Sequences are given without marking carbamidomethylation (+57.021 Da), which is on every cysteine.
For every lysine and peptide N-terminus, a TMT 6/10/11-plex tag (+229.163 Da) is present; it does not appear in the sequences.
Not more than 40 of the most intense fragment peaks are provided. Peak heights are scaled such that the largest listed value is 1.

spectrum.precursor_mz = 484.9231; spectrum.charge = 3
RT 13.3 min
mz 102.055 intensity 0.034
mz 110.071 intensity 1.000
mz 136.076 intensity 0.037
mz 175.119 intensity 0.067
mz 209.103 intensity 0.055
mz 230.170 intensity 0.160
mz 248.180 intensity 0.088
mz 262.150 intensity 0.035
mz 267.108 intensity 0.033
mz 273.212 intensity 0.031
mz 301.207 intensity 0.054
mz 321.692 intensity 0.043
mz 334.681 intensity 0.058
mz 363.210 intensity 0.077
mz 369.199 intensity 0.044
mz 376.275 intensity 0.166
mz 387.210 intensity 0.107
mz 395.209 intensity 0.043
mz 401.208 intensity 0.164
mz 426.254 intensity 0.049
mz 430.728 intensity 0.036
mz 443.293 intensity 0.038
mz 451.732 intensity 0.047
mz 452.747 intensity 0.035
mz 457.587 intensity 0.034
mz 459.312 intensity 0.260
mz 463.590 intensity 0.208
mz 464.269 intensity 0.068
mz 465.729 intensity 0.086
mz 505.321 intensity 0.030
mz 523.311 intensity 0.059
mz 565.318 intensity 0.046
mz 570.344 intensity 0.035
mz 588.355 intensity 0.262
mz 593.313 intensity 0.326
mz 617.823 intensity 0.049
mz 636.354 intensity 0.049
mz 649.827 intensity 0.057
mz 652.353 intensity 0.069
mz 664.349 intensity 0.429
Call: AYEAHEM(ox)K
Conf.: high, 99%
Calculated mass: 1451.7484 Da
Matched intensity: 82%
Protein: Cryptocyanin (A0A0A6ZD98)
Stretches of unproven order: none
Annotated peaks: 102.055 E immonium, 110.071 H immonium, 136.076 Y immonium, 209.103 internal AH, 230.170 cleaved tag, 267.108 internal HE, 273.212 a1, 301.207 b1, 363.210 y4-CH4SO^2, 376.275 y1, 395.209 y4^2, 401.208 b5^2, 430.728 y5^2, 459.312 y2-CH4SO, 463.590 prec-CH4SO^3, 464.269 b2, 465.729 b6^2, 523.311 y2, 565.318 a3, 588.355 y3-CH4SO, 593.313 b3, 636.354 a4, 652.353 y3, 664.349 b4

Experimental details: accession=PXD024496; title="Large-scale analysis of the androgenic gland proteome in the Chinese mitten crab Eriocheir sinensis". Sample origin: Eriocheir sinensis. Sample conditions: material: androgenic gland. The sample was digested using trypsin. Recorded with HCD fragmentation (instrument: Q Exactive HF).